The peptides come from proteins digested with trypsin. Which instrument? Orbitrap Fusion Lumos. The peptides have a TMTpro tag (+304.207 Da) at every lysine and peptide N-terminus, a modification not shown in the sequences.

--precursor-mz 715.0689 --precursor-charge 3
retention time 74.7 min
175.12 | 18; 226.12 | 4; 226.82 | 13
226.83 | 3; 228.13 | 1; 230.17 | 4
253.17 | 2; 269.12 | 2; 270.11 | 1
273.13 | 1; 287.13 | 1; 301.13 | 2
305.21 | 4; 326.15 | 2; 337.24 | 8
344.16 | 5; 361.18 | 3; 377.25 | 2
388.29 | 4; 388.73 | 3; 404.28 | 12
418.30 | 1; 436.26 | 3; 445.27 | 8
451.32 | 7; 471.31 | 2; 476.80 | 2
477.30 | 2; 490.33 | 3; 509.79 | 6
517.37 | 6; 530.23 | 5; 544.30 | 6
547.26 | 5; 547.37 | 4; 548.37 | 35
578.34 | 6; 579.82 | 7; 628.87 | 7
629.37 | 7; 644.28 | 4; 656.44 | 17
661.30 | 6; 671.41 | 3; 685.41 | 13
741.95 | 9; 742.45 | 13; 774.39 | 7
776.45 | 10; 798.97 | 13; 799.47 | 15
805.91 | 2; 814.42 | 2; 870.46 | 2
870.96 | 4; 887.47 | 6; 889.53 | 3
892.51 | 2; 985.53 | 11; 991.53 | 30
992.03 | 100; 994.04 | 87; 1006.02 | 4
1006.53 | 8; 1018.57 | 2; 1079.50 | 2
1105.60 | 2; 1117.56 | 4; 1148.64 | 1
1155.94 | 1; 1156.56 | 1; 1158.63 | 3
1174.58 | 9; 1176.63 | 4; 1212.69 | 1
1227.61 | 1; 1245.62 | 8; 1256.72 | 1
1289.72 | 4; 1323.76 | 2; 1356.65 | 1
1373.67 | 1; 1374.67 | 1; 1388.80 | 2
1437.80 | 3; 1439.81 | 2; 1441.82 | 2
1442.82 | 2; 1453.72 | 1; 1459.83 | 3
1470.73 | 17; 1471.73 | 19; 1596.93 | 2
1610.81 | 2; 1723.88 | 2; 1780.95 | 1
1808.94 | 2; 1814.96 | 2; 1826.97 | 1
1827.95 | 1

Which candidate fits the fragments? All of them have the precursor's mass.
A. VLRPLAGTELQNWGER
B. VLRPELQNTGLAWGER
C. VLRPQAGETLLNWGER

Candidate C: VLRPQAGETLLNWGER. Match counts for b and y ions: 13 for A, 11 for B and 22 for C.

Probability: 0.99
Fragment ions: 175.12 -> y1, 287.13 -> y2-NH3, 305.21 -> whole tag, 337.24 -> b3²⁺, 344.16 -> y3-NH3, 361.18 -> y3, 377.25 -> b4-NH3²⁺, 404.28 -> b1, 476.80 -> b6-NH3²⁺, 477.30 -> b6-NH3²⁺ iso1, 517.37 -> b2, 530.23 -> y4-NH3, 547.26 -> y4, 578.34 -> b8²⁺, 628.87 -> b9²⁺, 629.37 -> b9²⁺ iso1, 644.28 -> y5-NH3, 656.44 -> b3-NH3, 661.30 -> y5, 685.41 -> b10²⁺, 741.95 -> b11²⁺, 742.45 -> b11²⁺ iso1, 774.39 -> y6, 798.97 -> b12²⁺, 799.47 -> b12²⁺ iso1, 870.46 -> y15²⁺, 870.96 -> y15²⁺ iso1, 887.47 -> y7, 1117.56 -> y9, 1156.56 -> y10-H2O, 1174.58 -> y10, 1227.61 -> y11-H2O, 1245.62 -> y11, 1256.72 -> b9, 1356.65 -> y12-NH3, 1373.67 -> y12, 1374.67 -> y12 iso1, 1470.73 -> y13, 1471.73 -> y13 iso1, 1596.93 -> b12
Another precursor seems to contribute: LGTAEIESALVAHPK (3+), giving 451.32 -> y1, 548.37 -> y2, 776.45 -> b5, 889.53 -> b6, 1018.57 -> b7, 1105.60 -> b8, 1289.72 -> b10, 1388.80 -> b11, 1459.83 -> b12